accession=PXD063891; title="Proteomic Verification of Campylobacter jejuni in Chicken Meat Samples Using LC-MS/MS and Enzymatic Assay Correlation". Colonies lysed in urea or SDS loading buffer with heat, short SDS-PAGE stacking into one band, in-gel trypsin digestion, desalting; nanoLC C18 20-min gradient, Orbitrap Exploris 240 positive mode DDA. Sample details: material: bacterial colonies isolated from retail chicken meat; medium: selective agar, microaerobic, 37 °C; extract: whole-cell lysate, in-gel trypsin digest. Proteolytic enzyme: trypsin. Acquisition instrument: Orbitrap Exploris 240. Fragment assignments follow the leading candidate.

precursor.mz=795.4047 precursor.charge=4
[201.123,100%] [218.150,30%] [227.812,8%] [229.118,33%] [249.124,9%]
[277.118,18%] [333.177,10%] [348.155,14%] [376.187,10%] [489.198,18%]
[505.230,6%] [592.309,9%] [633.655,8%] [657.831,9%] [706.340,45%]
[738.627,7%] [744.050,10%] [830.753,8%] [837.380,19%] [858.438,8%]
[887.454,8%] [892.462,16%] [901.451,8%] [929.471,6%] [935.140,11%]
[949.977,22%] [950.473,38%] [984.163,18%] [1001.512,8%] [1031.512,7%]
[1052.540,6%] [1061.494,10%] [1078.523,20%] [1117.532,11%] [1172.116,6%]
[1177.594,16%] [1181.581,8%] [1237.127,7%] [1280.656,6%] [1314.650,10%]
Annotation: 218.150 = y2, 333.177 = y3, 706.340 = y6, 837.380 = y7, 950.473 = y8, 1078.523 = y9, 1177.594 = y10, 1314.650 = y11, 657.831 = y11^2, 901.451 = y15^2, 949.977 = y16^2, 633.655 = y16^3, 1031.512 = y17^2, 1117.532 = y19^2, 1181.581 = y20^2, 830.753 = y21^3, 935.140 = y24^3, 984.163 = y25^3, 229.118 = b2, 376.187 = b3, 505.230 = b4, 1280.656 = b11, 1001.512 = b17^2, 1237.127 = b21^2, 1061.494 = y9-NH3, 201.123 = a2, 249.124 = internal FE-CO, 277.118 = internal FE, 348.155 = internal FEA, 489.198 = internal PFED
Best match: DLFEAIKKGDYPSWTLHVQIMPFEDAK
Conf.: 99%
Mods: none
Matched intensity: 87%
Bonds covered: 17 of 26
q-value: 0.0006
Neutral mass: 3177.590 Da